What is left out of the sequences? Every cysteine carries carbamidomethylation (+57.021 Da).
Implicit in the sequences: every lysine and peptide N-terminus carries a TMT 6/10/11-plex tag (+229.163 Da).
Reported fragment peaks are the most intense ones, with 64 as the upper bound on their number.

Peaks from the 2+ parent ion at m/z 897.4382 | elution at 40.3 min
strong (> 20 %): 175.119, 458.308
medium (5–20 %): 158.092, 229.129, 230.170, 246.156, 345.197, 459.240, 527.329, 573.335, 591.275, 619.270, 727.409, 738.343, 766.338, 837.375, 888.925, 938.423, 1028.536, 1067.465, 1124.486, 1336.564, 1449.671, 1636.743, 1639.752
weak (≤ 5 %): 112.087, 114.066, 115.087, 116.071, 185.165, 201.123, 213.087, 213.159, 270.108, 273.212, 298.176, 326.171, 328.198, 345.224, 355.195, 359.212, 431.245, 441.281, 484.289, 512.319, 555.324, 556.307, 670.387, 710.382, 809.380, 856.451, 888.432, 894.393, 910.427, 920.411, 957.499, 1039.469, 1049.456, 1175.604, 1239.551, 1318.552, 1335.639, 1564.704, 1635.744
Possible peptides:
  DNCFATEGPN(+0.98)LVAR	0.99
Modified residues: deamidation on N10
Molecular formula: C73[13C]4H121N20[15N]O26S
Calculated monoisotopic mass: 1792.8617 Da
Precursor mass error: +0.1 ppm
Cleavages seen: 13 of 13
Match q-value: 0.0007
Protein match: Albumin (Alb, P02770)
Position in protein: 589-602
Taxon: Rattus norvegicus
Marked peaks: 458.308 y4 | 175.119 y1 | 837.375 b5 | 1336.564 b10 | 1067.465 b7 | 345.197 b1 | 766.338 b4 | 619.270 b3 | 727.409 y7 | 230.170 tag ion | 229.129 y2-NH3 | 938.423 b6 | 1124.486 b8 | 573.335 y5 | 591.275 a3 | 738.343 a4 | 459.240 b2 | 246.156 y2 | 888.925 precursor-NH3++ | 1028.536 y10 | 158.092 y1-NH3 | 1039.469 a7 | 809.380 a5 | 920.411 b6-H2O | 1049.456 b7-H2O | 345.224 y3 | 957.499 y9 | 556.307 y5-NH3 | 888.432 precursor-H2O++ | 1175.604 y11 | 910.427 a6 | 431.245 a2 | 213.087 internal PN(+0.98) | 441.281 y4-NH3 | 185.165 internal LV-CO | 328.198 y3-NH3 | 670.387 y6 | 270.108 internal GPN(+0.98) | 213.159 internal LV | 856.451 y8 | 112.087 imm. R-NH3 | 710.382 y7-NH3 | 326.171 internal PN(+0.98)L | 1335.639 y12 | 1318.552 b10-H2O

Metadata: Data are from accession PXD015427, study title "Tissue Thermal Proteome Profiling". The biological source of the sample is Rattus norvegicus. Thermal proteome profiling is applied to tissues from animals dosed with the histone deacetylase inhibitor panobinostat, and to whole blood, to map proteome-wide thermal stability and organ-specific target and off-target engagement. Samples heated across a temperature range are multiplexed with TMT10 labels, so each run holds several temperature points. Digestion protease: trypsin. Precursors were fragmented using HCD; instrument: Q Exactive.